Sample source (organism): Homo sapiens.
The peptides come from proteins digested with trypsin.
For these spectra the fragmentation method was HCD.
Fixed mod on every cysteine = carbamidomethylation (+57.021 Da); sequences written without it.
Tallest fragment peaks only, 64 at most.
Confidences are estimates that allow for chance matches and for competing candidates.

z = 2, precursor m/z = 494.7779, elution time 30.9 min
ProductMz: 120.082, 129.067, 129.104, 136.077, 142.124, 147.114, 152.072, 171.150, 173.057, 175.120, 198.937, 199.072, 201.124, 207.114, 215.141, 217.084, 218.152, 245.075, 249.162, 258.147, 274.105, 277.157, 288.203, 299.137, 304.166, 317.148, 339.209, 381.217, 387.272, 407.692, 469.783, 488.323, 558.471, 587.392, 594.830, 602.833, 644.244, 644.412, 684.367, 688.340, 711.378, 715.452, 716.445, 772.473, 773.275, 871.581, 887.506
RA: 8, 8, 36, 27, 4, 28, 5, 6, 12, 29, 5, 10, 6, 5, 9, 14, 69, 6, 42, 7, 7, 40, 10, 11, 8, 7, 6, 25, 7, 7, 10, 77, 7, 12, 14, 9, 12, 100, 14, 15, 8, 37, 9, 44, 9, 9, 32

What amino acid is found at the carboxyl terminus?
Arginine, i.e. R.

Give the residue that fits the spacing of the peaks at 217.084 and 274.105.
Peak-to-peak difference 57.021; matches glycine (G), residue mass 57.021.

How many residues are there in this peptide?
Number of residues: 10.

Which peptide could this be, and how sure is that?
  TN(deam)GAGVTVLR [almost certain, 99%]

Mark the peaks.
y(1) 175.120
y(2) 288.203
y(3) 387.272
y(4) 488.323
y(5) 587.392
y(6) 644.412
y(7) 715.452
y(8) 772.473
y(9) 887.506
b(2) 217.084
b(3) 274.105
b(2)-H2O 199.072
internal-GA 129.067
internal-N(deam)G 173.057
internal-VT 201.124
internal-GVT 258.147

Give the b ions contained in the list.
b2 and b3.

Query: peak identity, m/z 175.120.
The peak at m/z 175.120 is y(1): the last residue (R), charge 1+.

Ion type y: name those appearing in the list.
y1, y2, y3, y4, y5, y6, y7, y8 and y9.